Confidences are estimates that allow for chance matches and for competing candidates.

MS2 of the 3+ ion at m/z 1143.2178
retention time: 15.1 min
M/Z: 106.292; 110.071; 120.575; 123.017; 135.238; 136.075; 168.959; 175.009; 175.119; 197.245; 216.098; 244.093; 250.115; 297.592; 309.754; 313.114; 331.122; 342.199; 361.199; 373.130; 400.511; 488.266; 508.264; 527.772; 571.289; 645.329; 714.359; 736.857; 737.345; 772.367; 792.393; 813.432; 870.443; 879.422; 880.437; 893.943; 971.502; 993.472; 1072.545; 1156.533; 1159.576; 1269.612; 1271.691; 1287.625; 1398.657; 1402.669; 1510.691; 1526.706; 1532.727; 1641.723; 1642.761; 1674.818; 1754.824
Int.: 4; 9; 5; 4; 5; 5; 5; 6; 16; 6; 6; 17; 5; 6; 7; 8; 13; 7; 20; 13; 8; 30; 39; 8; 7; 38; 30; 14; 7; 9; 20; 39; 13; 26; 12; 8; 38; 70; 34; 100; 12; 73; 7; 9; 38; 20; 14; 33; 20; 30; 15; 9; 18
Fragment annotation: 175.119 y(1), 361.199 y(2), 508.264 y(3), 645.329 y(4), 792.393 y(5), 879.422 y(6), 993.472 y(7), 1156.533 y(8), 1269.612 y(9), 1398.657 y(10), 1526.706 y(11), 1641.723 y(12), 1754.824 y(13), 488.266 b(4), 714.359 b(6), 813.432 b(7), 870.443 b(8), 971.502 b(9), 1072.545 b(10), 1159.576 b(11), 1287.625 b(12), 1402.669 b(13), 893.943 b(17)(2+), 527.772 b(10)-H2O(2+), 571.289 b(11)-H2O(2+), 772.367 b(15)-NH3(2+), 216.098 SQ internal, 244.093 QD internal, 313.114 SQD-H2O internal, 331.122 SQD internal, 110.071 Imm-H, 136.075 Imm-Y
Peptide: SMLRPEVGTTSQDSALLDQELYNSFHFWR
Chance of being right: 99%
PTMs: none; Formula: C152H227N41O48S; Bonds covered: 22 of 28; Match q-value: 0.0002; Observed mass: 3426.632 Da; Order not shown by the fragments: S1-R4, P5-E6, S14-L16

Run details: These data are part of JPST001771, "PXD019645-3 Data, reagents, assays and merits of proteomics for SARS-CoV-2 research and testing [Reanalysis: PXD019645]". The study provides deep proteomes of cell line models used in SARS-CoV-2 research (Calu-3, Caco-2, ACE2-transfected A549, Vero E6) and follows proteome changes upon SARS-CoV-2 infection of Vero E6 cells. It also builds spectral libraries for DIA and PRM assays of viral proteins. Sample conditions: material: cells. Digest: trypsin. Which instrument? Orbitrap Fusion Lumos.